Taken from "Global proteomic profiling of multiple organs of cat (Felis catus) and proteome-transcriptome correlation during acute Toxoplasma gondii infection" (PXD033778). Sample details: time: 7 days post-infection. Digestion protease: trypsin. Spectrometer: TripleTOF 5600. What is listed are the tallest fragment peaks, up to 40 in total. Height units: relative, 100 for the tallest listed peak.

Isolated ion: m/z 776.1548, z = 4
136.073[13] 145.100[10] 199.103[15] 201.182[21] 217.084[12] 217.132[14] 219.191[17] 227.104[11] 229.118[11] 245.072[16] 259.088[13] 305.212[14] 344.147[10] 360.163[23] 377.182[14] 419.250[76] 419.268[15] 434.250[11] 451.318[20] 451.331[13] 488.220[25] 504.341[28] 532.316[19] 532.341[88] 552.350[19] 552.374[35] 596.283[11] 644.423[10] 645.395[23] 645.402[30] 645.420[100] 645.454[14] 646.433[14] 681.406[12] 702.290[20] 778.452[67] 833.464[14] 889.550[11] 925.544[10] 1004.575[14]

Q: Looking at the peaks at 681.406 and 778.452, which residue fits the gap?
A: Delta = 97.046; match: proline (P) (residue mass 97.053).

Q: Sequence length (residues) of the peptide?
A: 21 residues in total.

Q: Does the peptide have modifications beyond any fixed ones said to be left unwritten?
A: Yes, the peptide carries an iTRAQ 8-plex tag on the N-terminus and an iTRAQ 8-plex tag on K21.

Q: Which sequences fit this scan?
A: [iTRAQ8plex]-NIIPFDQMTIEDLNEVFPETK[iTRAQ8plex] (strong)

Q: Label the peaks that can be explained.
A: 645.420 is b3; 532.341 is b2; 419.250 is b1; 778.452 is y4; 552.374 is y2; 504.341 is a2; 451.318 is y1; 305.212 is intact tag; 1004.575 is b6; 681.406 is y3; 229.118 is int DL; 227.104 is int PE; 889.550 is b5; 925.544 is y5

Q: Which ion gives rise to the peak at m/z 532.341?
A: That's b2 at m/z 532.341, in other words the first 2 residues (NI), charge 1+.

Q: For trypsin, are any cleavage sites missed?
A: Missed cleavages: none.

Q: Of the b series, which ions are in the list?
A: b1, b2, b3, b5 and b6.

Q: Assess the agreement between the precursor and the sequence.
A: The calculated m/z equals 776.1636; accordingly, the error equals -11.3 ppm.